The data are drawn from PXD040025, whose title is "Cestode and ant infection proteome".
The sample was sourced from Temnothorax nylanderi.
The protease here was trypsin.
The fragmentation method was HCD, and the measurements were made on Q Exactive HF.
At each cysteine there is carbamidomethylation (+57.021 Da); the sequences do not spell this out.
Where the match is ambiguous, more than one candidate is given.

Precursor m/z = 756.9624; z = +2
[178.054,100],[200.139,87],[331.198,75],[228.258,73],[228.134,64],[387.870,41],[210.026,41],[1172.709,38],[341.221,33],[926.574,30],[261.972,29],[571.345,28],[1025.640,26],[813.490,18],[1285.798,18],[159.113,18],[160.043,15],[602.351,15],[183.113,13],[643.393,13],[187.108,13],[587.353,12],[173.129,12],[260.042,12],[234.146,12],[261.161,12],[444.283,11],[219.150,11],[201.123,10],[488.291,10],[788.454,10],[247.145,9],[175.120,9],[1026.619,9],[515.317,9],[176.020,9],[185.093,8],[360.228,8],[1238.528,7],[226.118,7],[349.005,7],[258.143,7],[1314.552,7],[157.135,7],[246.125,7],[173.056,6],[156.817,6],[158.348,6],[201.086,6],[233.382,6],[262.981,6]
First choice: NILFVINKPDVLK [99%]
Explained intensity: 37%
Bond coverage: 6 of 12
Precursor neutral mass: 1511.910 Da
Residues whose order the peaks leave open: N1-I2, N7-K8, P9-K13
Labelled peaks:
[178.054,100] [n/a],[200.139,87] [a2],[331.198,75] [n/a],[228.258,73] [n/a],[228.134,64] [b2],[387.870,41] [n/a],[210.026,41] [n/a],[1172.709,38] [y10],[341.221,33] [b3],[926.574,30] [y8],[261.972,29] [n/a],[571.345,28] [y5],[1025.640,26] [y9],[813.490,18] [y7],[1285.798,18] [y11],[159.113,18] [n/a],[160.043,15] [n/a],[602.351,15] [n/a],[183.113,13] [n/a],[643.393,13] [y11(2+)],[187.108,13] [n/a],[587.353,12] [b5],[173.129,12] [n/a],[260.042,12] [n/a],[234.146,12] [n/a],[261.161,12] [n/a],[444.283,11] [n/a],[219.150,11] [n/a],[201.123,10] [n/a],[488.291,10] [b4],[788.454,10] [n/a],[247.145,9] [n/a],[175.120,9] [n/a],[1026.619,9] [n/a],[515.317,9] [n/a],[176.020,9] [n/a],[185.093,8] [n/a],[360.228,8] [int LFV],[1238.528,7] [n/a],[226.118,7] [n/a],[349.005,7] [n/a],[258.143,7] [n/a],[1314.552,7] [n/a],[157.135,7] [n/a],[246.125,7] [n/a],[173.056,6] [n/a],[156.817,6] [n/a],[158.348,6] [n/a],[201.086,6] [n/a],[233.382,6] [n/a],[262.981,6] [n/a]